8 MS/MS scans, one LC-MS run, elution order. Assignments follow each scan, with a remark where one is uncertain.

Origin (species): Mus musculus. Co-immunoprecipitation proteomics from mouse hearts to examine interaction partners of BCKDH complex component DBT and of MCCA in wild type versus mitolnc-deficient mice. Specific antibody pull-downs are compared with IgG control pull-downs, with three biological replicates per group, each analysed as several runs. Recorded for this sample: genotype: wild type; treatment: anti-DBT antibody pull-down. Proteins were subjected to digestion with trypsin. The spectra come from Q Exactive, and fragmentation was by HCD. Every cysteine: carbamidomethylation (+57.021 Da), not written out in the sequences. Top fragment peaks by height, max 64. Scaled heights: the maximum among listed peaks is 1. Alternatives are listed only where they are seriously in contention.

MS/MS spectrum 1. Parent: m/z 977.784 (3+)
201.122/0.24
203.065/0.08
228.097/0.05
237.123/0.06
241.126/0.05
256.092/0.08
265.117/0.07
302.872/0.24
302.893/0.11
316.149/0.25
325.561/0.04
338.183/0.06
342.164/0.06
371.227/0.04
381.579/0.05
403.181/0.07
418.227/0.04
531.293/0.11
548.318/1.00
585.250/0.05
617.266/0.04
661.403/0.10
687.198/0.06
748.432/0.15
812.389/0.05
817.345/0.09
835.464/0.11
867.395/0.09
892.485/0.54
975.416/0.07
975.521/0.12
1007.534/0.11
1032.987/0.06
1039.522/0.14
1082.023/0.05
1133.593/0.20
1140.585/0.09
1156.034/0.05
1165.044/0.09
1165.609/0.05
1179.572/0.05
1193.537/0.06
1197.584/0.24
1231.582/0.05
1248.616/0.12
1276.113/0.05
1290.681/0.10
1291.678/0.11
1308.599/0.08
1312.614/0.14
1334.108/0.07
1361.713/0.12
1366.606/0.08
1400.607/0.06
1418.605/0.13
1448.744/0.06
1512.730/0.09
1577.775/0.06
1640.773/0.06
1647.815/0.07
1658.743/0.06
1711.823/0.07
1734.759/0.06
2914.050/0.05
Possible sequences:
* SLDSAETYSQHAQSLDGTM[Oxidation]GSSIPLYR via the M+1 peak | fair
* SLDSAETYSQ[Deamidated]HAQSLDGTM[Oxidation]GSSIPLYR | speculative
Marked peaks under the best match:
201.122/0.24 b2
203.065/0.08 int(DS)
228.097/0.05 ?
237.123/0.06 int(TY-CO)
241.126/0.05 ?
256.092/0.08 ?
265.117/0.07 int(TY)
302.872/0.24 ?
302.893/0.11 ?
316.149/0.25 b3
325.561/0.04 ?
338.183/0.06 y2
342.164/0.06 ?
371.227/0.04 ?
381.579/0.05 ?
403.181/0.07 b4
418.227/0.04 ?
531.293/0.11 y4-NH3
548.318/1.00 y4
585.250/0.05 b6-H2O
617.266/0.04 ?
661.403/0.10 y5
687.198/0.06 ?
748.432/0.15 y6
812.389/0.05 y15-NH3++
817.345/0.09 ?
835.464/0.11 y7
867.395/0.09 ?
892.485/0.54 y8
975.416/0.07 ?
975.521/0.12 y9-CH4SO
1007.534/0.11 ?
1032.987/0.06 ?
1039.522/0.14 y9
1082.023/0.05 ?
1133.593/0.20 y11-CH4SO
1140.585/0.09 ?
1156.034/0.05 y21-NH3++
1165.044/0.09 ?
1165.609/0.05 ?
1179.572/0.05 y11-H2O
1193.537/0.06 ?
1197.584/0.24 y11
1231.582/0.05 ?
1248.616/0.12 y12-CH4SO
1276.113/0.05 ?
1290.681/0.10 ?
1291.678/0.11 ?
1308.599/0.08 ?
1312.614/0.14 y12
1334.108/0.07 ?
1361.713/0.12 ?
1366.606/0.08 ?
1400.607/0.06 b13-H2O
1418.605/0.13 b13
1448.744/0.06 ?
1512.730/0.09 y14
1577.775/0.06 ?
1640.773/0.06 y15
1647.815/0.07 ?
1658.743/0.06 ?
1711.823/0.07 y16
1734.759/0.06 ?
2914.050/0.05 ?

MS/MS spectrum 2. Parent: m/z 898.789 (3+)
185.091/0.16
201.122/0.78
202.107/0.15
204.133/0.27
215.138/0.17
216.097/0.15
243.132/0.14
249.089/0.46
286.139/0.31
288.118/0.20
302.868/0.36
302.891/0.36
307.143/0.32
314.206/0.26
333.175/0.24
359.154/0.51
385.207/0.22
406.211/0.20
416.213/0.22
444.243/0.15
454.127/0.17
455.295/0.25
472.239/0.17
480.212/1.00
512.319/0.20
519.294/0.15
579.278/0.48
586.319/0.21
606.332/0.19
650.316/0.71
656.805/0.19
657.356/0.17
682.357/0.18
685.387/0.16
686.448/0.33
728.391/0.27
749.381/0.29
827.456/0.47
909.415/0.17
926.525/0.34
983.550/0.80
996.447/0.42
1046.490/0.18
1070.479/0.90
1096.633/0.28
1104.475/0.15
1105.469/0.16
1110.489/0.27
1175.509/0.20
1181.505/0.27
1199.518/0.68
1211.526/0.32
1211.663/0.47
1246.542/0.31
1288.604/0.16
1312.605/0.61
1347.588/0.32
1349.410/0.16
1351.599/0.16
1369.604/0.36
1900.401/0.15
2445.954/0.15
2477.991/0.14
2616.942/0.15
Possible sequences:
* LATTQELLSPKSILEGSDEYLVCK | good
Marked peaks:
185.091/0.16 ?
201.122/0.78 ?
202.107/0.15 ?
204.133/0.27 ?
215.138/0.17 ?
216.097/0.15 ?
243.132/0.14 ?
249.089/0.46 ?
286.139/0.31 ?
288.118/0.20 ?
302.868/0.36 ?
302.891/0.36 ?
307.143/0.32 y2
314.206/0.26 int(LLS)
333.175/0.24 ?
359.154/0.51 int(TQE)
385.207/0.22 ?
406.211/0.20 y3
416.213/0.22 ?
444.243/0.15 ?
454.127/0.17 ?
455.295/0.25 ?
472.239/0.17 int(TQEL)
480.212/1.00 ?
512.319/0.20 ?
519.294/0.15 y4
579.278/0.48 ?
586.319/0.21 ?
606.332/0.19 ?
650.316/0.71 ?
656.805/0.19 y11++
657.356/0.17 ?
682.357/0.18 y5
685.387/0.16 ?
686.448/0.33 ?
728.391/0.27 ?
749.381/0.29 ?
827.456/0.47 ?
909.415/0.17 ?
926.525/0.34 ?
983.550/0.80 ?
996.447/0.42 ?
1046.490/0.18 ?
1070.479/0.90 y9
1096.633/0.28 ?
1104.475/0.15 ?
1105.469/0.16 ?
1110.489/0.27 ?
1175.509/0.20 ?
1181.505/0.27 y10-H2O
1199.518/0.68 y10
1211.526/0.32 ?
1211.663/0.47 ?
1246.542/0.31 ?
1288.604/0.16 ?
1312.605/0.61 y11
1347.588/0.32 ?
1349.410/0.16 ?
1351.599/0.16 ?
1369.604/0.36 ?
1900.401/0.15 ?
2445.954/0.15 ?
2477.991/0.14 ?
2616.942/0.15 ?

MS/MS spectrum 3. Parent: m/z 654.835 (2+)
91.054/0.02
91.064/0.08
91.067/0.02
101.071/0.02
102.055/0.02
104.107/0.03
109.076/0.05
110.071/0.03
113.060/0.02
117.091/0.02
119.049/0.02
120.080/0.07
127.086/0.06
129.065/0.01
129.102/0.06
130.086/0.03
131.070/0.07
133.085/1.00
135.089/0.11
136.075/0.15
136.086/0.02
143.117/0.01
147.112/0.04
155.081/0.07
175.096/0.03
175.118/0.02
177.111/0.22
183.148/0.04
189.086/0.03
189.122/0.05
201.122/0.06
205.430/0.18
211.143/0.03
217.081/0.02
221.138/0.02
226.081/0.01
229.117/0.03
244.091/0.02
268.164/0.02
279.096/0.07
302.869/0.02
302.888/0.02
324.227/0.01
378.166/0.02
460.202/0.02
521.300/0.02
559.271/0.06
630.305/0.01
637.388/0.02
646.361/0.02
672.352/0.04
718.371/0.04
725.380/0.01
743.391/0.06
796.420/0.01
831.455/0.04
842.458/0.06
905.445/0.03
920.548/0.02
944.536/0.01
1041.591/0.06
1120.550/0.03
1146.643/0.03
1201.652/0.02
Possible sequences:
* SEDKVIAVYDLG | good
Marked peaks:
91.054/0.02 ?
91.064/0.08 ?
91.067/0.02 ?
101.071/0.02 ?
102.055/0.02 Imm-E
104.107/0.03 ?
109.076/0.05 ?
110.071/0.03 ?
113.060/0.02 ?
117.091/0.02 ?
119.049/0.02 ?
120.080/0.07 ?
127.086/0.06 ?
129.065/0.01 ?
129.102/0.06 ?
130.086/0.03 ?
131.070/0.07 ?
133.085/1.00 ?
135.089/0.11 ?
136.075/0.15 Imm-Y
136.086/0.02 ?
143.117/0.01 ?
147.112/0.04 ?
155.081/0.07 ?
175.096/0.03 ?
175.118/0.02 ?
177.111/0.22 ?
183.148/0.04 ?
189.086/0.03 a2
189.122/0.05 y2
201.122/0.06 ?
205.430/0.18 ?
211.143/0.03 ?
217.081/0.02 b2
221.138/0.02 ?
226.081/0.01 ?
229.117/0.03 ?
244.091/0.02 ?
268.164/0.02 ?
279.096/0.07 ?
302.869/0.02 ?
302.888/0.02 ?
324.227/0.01 ?
378.166/0.02 ?
460.202/0.02 b4
521.300/0.02 ?
559.271/0.06 b5
630.305/0.01 ?
637.388/0.02 ?
646.361/0.02 ?
672.352/0.04 b6
718.371/0.04 ?
725.380/0.01 b7-H2O
743.391/0.06 b7
796.420/0.01 ?
831.455/0.04 y8-H2O
842.458/0.06 b8
905.445/0.03 ?
920.548/0.02 ?
944.536/0.01 ?
1041.591/0.06 ?
1120.550/0.03 b10
1146.643/0.03 ?
1201.652/0.02 ?

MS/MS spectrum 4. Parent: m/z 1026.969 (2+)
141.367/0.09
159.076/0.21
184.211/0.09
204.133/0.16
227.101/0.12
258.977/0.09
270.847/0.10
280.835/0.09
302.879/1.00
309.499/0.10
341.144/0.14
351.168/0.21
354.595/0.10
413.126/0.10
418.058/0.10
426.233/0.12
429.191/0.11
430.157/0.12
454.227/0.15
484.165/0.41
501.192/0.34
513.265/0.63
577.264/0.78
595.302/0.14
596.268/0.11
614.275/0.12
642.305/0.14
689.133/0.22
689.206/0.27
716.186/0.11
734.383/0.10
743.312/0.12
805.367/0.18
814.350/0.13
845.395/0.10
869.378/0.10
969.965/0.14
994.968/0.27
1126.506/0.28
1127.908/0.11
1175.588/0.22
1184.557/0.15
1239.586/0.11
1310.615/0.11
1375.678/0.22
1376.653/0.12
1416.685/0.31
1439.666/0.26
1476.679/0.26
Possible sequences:
* N[Deamidated]AENAIEALKEYEPEM[Oxidation]GK | tentative
* NAEN[Deamidated]AIEALKEYEPEM[Oxidation]GK | speculative
Marked peaks under the best match:
141.367/0.09 ?
159.076/0.21 a2
184.211/0.09 ?
204.133/0.16 y2
227.101/0.12 int(EP)
258.977/0.09 ?
270.847/0.10 ?
280.835/0.09 ?
302.879/1.00 ?
309.499/0.10 ?
341.144/0.14 ?
351.168/0.21 y3
354.595/0.10 ?
413.126/0.10 b4-NH3
418.058/0.10 ?
426.233/0.12 ?
429.191/0.11 ?
430.157/0.12 b4
454.227/0.15 ?
484.165/0.41 b5-NH3
501.192/0.34 b5
513.265/0.63 y5-CH4SO
577.264/0.78 y5
595.302/0.14 ?
596.268/0.11 b6-H2O
614.275/0.12 b6
642.305/0.14 y6-CH4SO
689.133/0.22 ?
689.206/0.27 ?
716.186/0.11 ?
734.383/0.10 ?
743.312/0.12 b7
805.367/0.18 y7-CH4SO
814.350/0.13 b8
845.395/0.10 ?
869.378/0.10 y7
969.965/0.14 ?
994.968/0.27 parent-CH4SO++
1126.506/0.28 y9
1127.908/0.11 ?
1175.588/0.22 y10-CH4SO
1184.557/0.15 b11
1239.586/0.11 y10
1310.615/0.11 y11
1375.678/0.22 ?
1376.653/0.12 ?
1416.685/0.31 ?
1439.666/0.26 y12
1476.679/0.26 b13

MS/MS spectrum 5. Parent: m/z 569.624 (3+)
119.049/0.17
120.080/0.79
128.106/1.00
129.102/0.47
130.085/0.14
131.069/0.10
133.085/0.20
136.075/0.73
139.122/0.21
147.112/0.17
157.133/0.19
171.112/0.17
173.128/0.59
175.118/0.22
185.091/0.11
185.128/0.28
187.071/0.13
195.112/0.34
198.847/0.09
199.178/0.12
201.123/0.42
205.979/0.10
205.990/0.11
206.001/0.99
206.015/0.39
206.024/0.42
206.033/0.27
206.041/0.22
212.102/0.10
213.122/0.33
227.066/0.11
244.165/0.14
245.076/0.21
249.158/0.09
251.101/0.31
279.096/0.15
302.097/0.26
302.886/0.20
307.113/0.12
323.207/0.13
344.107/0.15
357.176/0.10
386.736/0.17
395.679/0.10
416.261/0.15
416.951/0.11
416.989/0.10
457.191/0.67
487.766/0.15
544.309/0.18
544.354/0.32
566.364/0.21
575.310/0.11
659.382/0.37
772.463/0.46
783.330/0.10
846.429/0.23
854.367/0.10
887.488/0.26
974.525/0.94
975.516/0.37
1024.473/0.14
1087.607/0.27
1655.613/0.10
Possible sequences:
* [Acetyl]-IGEDYISDLDQLRK | good
Marked peaks:
119.049/0.17 ?
120.080/0.79 ?
128.106/1.00 a1
129.102/0.47 y1-H2O
130.085/0.14 y1-NH3
131.069/0.10 ?
133.085/0.20 ?
136.075/0.73 Imm-Y
139.122/0.21 ?
147.112/0.17 y1
157.133/0.19 ?
171.112/0.17 ?
173.128/0.59 ?
175.118/0.22 ?
185.091/0.11 ?
185.128/0.28 a2
187.071/0.13 ?
195.112/0.34 b2-H2O
198.847/0.09 ?
199.178/0.12 ?
201.123/0.42 ?
205.979/0.10 ?
205.990/0.11 ?
206.001/0.99 ?
206.015/0.39 ?
206.024/0.42 ?
206.033/0.27 ?
206.041/0.22 ?
212.102/0.10 ?
213.122/0.33 b2
227.066/0.11 ?
244.165/0.14 ?
245.076/0.21 ?
249.158/0.09 ?
251.101/0.31 ?
279.096/0.15 ?
302.097/0.26 int(GED)
302.886/0.20 ?
307.113/0.12 ?
323.207/0.13 ?
344.107/0.15 ?
357.176/0.10 int(LDQ)
386.736/0.17 y6++
395.679/0.10 ?
416.261/0.15 ?
416.951/0.11 ?
416.989/0.10 ?
457.191/0.67 b4
487.766/0.15 y8++
544.309/0.18 y9++
544.354/0.32 y4
566.364/0.21 ?
575.310/0.11 ?
659.382/0.37 y5
772.463/0.46 y6
783.330/0.10 ?
846.429/0.23 ?
854.367/0.10 ?
887.488/0.26 y7
974.525/0.94 y8
975.516/0.37 ?
1024.473/0.14 ?
1087.607/0.27 y9
1655.613/0.10 ?

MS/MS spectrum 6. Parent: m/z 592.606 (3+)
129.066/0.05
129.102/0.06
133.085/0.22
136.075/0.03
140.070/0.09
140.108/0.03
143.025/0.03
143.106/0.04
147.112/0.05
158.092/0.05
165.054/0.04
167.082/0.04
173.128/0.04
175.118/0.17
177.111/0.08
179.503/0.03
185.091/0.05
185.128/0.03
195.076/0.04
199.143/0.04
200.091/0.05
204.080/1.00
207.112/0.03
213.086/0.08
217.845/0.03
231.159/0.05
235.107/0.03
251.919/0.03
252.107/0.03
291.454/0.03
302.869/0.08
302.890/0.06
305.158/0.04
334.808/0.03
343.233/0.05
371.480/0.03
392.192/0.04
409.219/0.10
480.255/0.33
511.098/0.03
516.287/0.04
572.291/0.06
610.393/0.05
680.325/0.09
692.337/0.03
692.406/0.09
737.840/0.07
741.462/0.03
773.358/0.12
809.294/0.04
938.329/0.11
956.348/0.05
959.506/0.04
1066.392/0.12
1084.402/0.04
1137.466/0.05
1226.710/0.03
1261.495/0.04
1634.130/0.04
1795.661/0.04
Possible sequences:
* ETADTDTAEQVIASFR with a sodium ion in place of a proton (+21.982 Da); the site is not settled | good
Marked peaks:
129.066/0.05 ?
129.102/0.06 ?
133.085/0.22 ?
136.075/0.03 ?
140.070/0.09 ?
140.108/0.03 ?
143.025/0.03 ?
143.106/0.04 ?
147.112/0.05 ?
158.092/0.05 y1-NH3
165.054/0.04 ?
167.082/0.04 ?
173.128/0.04 ?
175.118/0.17 y1
177.111/0.08 ?
179.503/0.03 ?
185.091/0.05 ?
185.128/0.03 ?
195.076/0.04 ?
199.143/0.04 ?
200.091/0.05 ?
204.080/1.00 ?
207.112/0.03 ?
213.086/0.08 b2-H2O
217.845/0.03 ?
231.159/0.05 ?
235.107/0.03 ?
251.919/0.03 ?
252.107/0.03 ?
291.454/0.03 ?
302.869/0.08 ?
302.890/0.06 ?
305.158/0.04 y2-NH3
334.808/0.03 ?
343.233/0.05 ?
371.480/0.03 ?
392.192/0.04 y3-NH3
409.219/0.10 y3
480.255/0.33 y4
511.098/0.03 ?
516.287/0.04 ?
572.291/0.06 y10++
610.393/0.05 ?
680.325/0.09 y12++
692.337/0.03 ?
692.406/0.09 y6
737.840/0.07 y13++
741.462/0.03 ?
773.358/0.12 y14++
809.294/0.04 ?
938.329/0.11 b9-H2O
956.348/0.05 b9
959.506/0.04 ?
1066.392/0.12 b10-H2O
1084.402/0.04 b10
1137.466/0.05 ?
1226.710/0.03 ?
1261.495/0.04 ?
1634.130/0.04 ?
1795.661/0.04 ?

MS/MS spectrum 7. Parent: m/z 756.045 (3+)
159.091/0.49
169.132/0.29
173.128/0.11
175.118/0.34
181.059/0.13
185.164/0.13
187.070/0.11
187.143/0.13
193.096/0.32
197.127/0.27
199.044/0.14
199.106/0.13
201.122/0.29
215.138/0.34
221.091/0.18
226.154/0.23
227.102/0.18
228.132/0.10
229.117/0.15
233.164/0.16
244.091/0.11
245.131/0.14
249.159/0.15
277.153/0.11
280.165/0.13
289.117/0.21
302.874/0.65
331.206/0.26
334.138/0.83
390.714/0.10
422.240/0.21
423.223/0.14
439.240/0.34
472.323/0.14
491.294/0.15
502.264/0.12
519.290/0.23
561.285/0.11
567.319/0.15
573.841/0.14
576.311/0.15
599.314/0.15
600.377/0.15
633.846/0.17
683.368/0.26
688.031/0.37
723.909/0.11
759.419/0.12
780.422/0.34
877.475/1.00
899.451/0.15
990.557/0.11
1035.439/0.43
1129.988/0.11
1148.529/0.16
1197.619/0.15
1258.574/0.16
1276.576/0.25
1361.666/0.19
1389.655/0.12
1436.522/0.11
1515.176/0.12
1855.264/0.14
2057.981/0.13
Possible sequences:
* EIWGVEPSDLQIPPPNLPKD and a sodium ion in place of a proton (+21.982 Da), position not fixed by the fragments | tentative
Marked peaks:
159.091/0.49 Imm-W
169.132/0.29 ?
173.128/0.11 ?
175.118/0.34 ?
181.059/0.13 ?
185.164/0.13 ?
187.070/0.11 ?
187.143/0.13 ?
193.096/0.32 ?
197.127/0.27 ?
199.044/0.14 ?
199.106/0.13 ?
201.122/0.29 ?
215.138/0.34 a2
221.091/0.18 ?
226.154/0.23 ?
227.102/0.18 ?
228.132/0.10 ?
229.117/0.15 ?
233.164/0.16 ?
244.091/0.11 ?
245.131/0.14 ?
249.159/0.15 ?
277.153/0.11 ?
280.165/0.13 ?
289.117/0.21 ?
302.874/0.65 ?
331.206/0.26 ?
334.138/0.83 ?
390.714/0.10 y7++
422.240/0.21 int(PPNL)
423.223/0.14 ?
439.240/0.34 y8++
472.323/0.14 ?
491.294/0.15 ?
502.264/0.12 ?
519.290/0.23 int(PPPNL)
561.285/0.11 ?
567.319/0.15 ?
573.841/0.14 ?
576.311/0.15 ?
599.314/0.15 ?
600.377/0.15 ?
633.846/0.17 ?
683.368/0.26 y6
688.031/0.37 ?
723.909/0.11 ?
759.419/0.12 ?
780.422/0.34 y7
877.475/1.00 y8
899.451/0.15 ?
990.557/0.11 y9
1035.439/0.43 b9
1129.988/0.11 ?
1148.529/0.16 ?
1197.619/0.15 ?
1258.574/0.16 b11-H2O
1276.576/0.25 b11
1361.666/0.19 a12
1389.655/0.12 b12
1436.522/0.11 ?
1515.176/0.12 ?
1855.264/0.14 ?
2057.981/0.13 ?

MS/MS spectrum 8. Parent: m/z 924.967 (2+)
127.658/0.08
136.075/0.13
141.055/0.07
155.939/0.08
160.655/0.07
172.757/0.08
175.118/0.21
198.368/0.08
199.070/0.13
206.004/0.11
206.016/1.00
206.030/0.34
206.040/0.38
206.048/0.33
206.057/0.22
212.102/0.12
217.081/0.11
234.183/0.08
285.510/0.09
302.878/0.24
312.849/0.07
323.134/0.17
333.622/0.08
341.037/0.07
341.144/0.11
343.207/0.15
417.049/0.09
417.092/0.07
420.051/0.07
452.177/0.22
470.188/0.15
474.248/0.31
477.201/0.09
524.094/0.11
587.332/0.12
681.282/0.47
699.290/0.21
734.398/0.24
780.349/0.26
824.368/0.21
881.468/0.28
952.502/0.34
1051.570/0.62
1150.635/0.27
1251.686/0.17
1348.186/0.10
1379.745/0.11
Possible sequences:
* VN[Ammonia-loss]GSEQTVVAFFIMPAR | fair
Marked peaks:
127.658/0.08 ?
136.075/0.13 ?
141.055/0.07 ?
155.939/0.08 ?
160.655/0.07 ?
172.757/0.08 ?
175.118/0.21 y1
198.368/0.08 ?
199.070/0.13 int(SE-H2O)
206.004/0.11 ?
206.016/1.00 ?
206.030/0.34 ?
206.040/0.38 ?
206.048/0.33 ?
206.057/0.22 ?
212.102/0.12 ?
217.081/0.11 int(SE)
234.183/0.08 ?
285.510/0.09 ?
302.878/0.24 ?
312.849/0.07 ?
323.134/0.17 b4-H2O
333.622/0.08 ?
341.037/0.07 ?
341.144/0.11 b4
343.207/0.15 y3
417.049/0.09 ?
417.092/0.07 ?
420.051/0.07 ?
452.177/0.22 b5-H2O
470.188/0.15 b5
474.248/0.31 y4
477.201/0.09 ?
524.094/0.11 ?
587.332/0.12 y5
681.282/0.47 b7-H2O
699.290/0.21 b7
734.398/0.24 y6
780.349/0.26 b8-H2O
824.368/0.21 ?
881.468/0.28 y7
952.502/0.34 y8
1051.570/0.62 y9
1150.635/0.27 y10
1251.686/0.17 y11
1348.186/0.10 ?
1379.745/0.11 y12